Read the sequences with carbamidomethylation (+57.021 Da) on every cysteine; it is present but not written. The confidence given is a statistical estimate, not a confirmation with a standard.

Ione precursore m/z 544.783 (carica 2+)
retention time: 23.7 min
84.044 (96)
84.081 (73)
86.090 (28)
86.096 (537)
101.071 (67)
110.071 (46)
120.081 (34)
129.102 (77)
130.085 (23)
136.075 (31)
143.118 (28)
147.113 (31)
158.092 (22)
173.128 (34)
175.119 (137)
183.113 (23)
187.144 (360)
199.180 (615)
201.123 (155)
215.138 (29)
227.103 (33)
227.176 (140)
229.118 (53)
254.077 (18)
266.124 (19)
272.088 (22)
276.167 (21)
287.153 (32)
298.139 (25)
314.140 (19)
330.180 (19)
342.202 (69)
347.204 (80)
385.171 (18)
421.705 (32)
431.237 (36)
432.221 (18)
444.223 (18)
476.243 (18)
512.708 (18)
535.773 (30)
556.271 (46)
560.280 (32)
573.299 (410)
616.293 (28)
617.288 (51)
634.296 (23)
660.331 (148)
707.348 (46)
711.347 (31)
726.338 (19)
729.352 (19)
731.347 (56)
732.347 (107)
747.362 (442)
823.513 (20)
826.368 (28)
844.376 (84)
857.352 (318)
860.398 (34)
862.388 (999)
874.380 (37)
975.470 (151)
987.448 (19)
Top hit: LLDSSPEATR [very strong]
Intensity explained: 69%
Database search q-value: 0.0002
Protein: Protein PLASTID TRANSCRIPTIONALLY ACTIVE 14 (KIW84_014193, A0A9D5BM73)
Neutral mass: 1087.551 Da
Marked peaks: 84.044 immonium E-H2O, 86.096 immonium L/I, 158.092 y1-NH3, 175.119 y1, 199.180 a2, 201.123 internal LD-CO, 227.103 internal PE, 227.176 b2, 229.118 internal LD, 276.167 y2, 287.153 y5++, 298.139 internal PEA, 330.180 y3-NH3, 342.202 b3, 347.204 y3, 385.171 internal SPEA, 476.243 y4, 535.773 precursor-H2O++, 556.271 y5-NH3, 573.299 y5, 660.331 y6, 729.352 y7-H2O, 747.362 y7, 844.376 y8-H2O, 862.388 y8, 975.470 y9

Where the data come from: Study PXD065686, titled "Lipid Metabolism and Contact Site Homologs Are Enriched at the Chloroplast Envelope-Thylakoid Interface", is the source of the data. This sample is of Lathyrus oleraceus origin. Experimental condition: material: chloroplast membrane fraction; extract: sucrose gradient membrane fraction, in-gel tryptic digest. The enzyme used for digestion was trypsin. Source instrument: Orbitrap Eclipse.